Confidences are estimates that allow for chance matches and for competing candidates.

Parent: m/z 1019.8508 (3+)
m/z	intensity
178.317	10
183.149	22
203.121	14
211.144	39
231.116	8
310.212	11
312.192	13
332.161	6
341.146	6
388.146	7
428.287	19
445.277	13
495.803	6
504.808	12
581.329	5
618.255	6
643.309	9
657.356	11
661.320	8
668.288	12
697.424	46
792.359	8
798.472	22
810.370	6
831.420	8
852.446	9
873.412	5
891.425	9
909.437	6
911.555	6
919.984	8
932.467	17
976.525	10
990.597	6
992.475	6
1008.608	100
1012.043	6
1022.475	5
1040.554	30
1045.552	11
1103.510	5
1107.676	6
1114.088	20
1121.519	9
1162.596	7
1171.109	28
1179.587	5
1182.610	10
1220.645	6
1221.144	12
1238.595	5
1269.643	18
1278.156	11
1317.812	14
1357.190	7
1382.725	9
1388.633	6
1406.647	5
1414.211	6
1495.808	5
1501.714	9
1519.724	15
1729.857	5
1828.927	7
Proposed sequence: VMNGTDVNFGALTNQLLSHLTSSPDAQVK, 99%
Molecular formula: C131H213N37O45S
Calculated mass: 3056.5237 Da
Intensity explained: 37%
Bond coverage: 19 of 28
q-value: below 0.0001
Neutral mass: 3056.531 Da
Matched peaks: 445.28 = y4, 657.36 = y6, 831.42 = y8, 932.47 = y9, 1045.55 = y10, 1182.61 = y11, 1269.64 = y12, 1382.73 = y13, 1495.81 = y14, 919.98 = y17++, 976.53 = y18++, 1012.04 = y19++, 1040.55 = y20++, 1114.09 = y21++, 1171.11 = y22++, 1220.65 = y23++, 1278.16 = y24++, 1357.19 = y26++, 1414.21 = y27++, 231.12 = b2, 618.26 = b6, 1162.60 = y22-NH3++, 203.12 = a2, 388.15 = internal NGTD, 1221.14 = y23++ 13C

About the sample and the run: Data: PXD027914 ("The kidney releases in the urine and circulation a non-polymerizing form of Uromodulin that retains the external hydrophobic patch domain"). Conditions of this sample: organism: Homo sapiens; method: Orbitrap Fusion Lumos, trypsin digest, EThcD. Enzymatic digestion was performed using trypsin. Fragment ions were generated by HCD.